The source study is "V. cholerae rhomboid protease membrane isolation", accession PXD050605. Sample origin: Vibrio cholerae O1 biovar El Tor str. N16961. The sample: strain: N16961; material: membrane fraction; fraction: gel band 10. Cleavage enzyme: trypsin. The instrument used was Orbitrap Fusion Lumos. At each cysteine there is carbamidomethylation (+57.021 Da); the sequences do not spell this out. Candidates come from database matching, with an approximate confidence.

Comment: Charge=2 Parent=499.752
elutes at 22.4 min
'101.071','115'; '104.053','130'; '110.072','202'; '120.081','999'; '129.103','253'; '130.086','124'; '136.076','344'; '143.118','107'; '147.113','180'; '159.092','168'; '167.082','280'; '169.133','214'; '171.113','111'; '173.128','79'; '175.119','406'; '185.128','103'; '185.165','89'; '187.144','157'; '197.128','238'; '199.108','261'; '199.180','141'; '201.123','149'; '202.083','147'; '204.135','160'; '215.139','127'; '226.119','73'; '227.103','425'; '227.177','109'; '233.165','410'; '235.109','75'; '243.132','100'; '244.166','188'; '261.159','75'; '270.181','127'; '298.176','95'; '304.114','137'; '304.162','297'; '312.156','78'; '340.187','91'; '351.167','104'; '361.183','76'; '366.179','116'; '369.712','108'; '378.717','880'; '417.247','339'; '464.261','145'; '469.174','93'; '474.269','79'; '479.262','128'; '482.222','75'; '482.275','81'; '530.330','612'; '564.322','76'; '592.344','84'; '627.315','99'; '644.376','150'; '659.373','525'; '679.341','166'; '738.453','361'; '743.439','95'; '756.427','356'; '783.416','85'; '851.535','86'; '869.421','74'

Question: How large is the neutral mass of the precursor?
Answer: (m/z − 1.00728) × 2 = 997.489 Da.

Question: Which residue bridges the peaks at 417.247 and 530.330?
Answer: A gap of 113.083 fits leucine or isoleucine (L/I), residue mass 113.084.

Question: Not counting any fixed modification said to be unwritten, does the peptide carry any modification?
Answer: Yes, this peptide has cyclisation to pyroglutamate on the N-terminus.

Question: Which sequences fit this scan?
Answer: [-17.0265]-QMPELIER
Confidence: high

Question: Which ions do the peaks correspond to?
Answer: 378.717 -> y6++; 530.330 -> y4+; 659.373 -> y5+; 175.119 -> y1+; 756.427 -> y6+; 417.247 -> y3+; 304.162 -> y2+; 104.053 -> immonium M; 101.071 -> immonium Q; 369.712 -> y6-H2O++; 469.174 -> b4+; 340.187 -> int. PEL

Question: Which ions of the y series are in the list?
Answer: y1, y2, y3, y4, y5 and y6.

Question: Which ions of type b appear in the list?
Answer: b4.

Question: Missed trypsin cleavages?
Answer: None.